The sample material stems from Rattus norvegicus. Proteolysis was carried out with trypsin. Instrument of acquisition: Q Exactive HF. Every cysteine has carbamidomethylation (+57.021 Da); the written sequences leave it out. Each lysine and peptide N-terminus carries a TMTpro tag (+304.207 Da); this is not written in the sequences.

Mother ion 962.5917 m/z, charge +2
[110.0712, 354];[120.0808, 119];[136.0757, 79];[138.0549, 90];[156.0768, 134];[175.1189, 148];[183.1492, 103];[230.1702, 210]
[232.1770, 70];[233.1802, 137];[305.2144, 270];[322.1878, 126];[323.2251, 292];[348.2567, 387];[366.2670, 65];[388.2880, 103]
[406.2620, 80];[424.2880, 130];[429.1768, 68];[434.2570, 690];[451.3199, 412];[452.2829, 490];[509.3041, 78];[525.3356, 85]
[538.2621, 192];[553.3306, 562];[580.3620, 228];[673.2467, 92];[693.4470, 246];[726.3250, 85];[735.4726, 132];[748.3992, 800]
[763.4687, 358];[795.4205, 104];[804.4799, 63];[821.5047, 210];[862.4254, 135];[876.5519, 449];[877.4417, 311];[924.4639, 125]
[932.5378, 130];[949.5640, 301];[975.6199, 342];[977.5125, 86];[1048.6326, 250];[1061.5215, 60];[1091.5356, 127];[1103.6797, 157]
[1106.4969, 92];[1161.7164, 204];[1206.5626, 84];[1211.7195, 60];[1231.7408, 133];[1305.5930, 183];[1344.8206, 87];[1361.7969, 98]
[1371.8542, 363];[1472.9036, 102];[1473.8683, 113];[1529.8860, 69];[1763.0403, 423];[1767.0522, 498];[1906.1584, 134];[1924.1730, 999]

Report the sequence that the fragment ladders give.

Precursor at m/z 962.5917 and 2+, hence neutral mass 1923.169 Da.

With water plus a proton (19.018) as the starting point, the y ladder from the C-terminus reads:
y1 451.3199: +432.3021 = K(+304.21)
y2 580.3620: +129.0421 = E
y3 693.4470: +113.0850 = L/I
y4 821.5047: +128.0577 = Q
y5 949.5640: +128.0593 = Q
y6 1048.6326: +99.0686 = V
y7 1161.7164: +113.0838 = L/I
y9 1371.8542: +210.1378 = a gap that may be L/I + P (this step gives no order)
y10 1472.9036: +101.0494 = T
From the end of the y ladder to the whole peptide (MH+): 451.27 = F with the terminal +304.21

Here is the b series, read from the N-terminus and starting from a proton (1.007):
b1 452.2829: +451.2756 = F with the terminal +304.21
b2 553.3306: +101.0477 = T
b4 763.4687: +210.1381 = a gap that may be L/I + P (this step gives no order)
b5 876.5519: +113.0832 = L/I
b6 975.6199: +99.0680 = V
b7 1103.6797: +128.0598 = Q
b8 1231.7408: +128.0611 = Q
b9 1344.8206: +113.0798 = L/I
b10 1473.8683: +129.0477 = E
Taking water and the last b ion from MH+ leaves 432.30 = K(+304.21)

That gives FT[gap 210.1381]LVQQLEK; these steps do not settle the rest. Any L could be I.

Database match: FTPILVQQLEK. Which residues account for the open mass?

PI accounts for the 210.1381 gap (calc. 210.137).
Total: 1923.169 Da calculated, 1923.169 Da from the precursor.

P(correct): 0.99
Peaks accounted for: Imm-F 120.0808, cleaved tag 305.2144, a1 424.2880, y1 451.3199, b1 452.2829, a2 525.3356, b2 553.3306, y2 580.3620, y3 693.4470, a4 735.4726, b4 763.4687, y4-NH3 804.4799, y4 821.5047, b5 876.5519, y5-NH3 932.5378, y5 949.5640, b6 975.6199, y6 1048.6326, b7 1103.6797, y7 1161.7164, b8 1231.7408, b9 1344.8206, y9 1371.8542, y10 1472.9036, b10 1473.8683, prec 1924.1730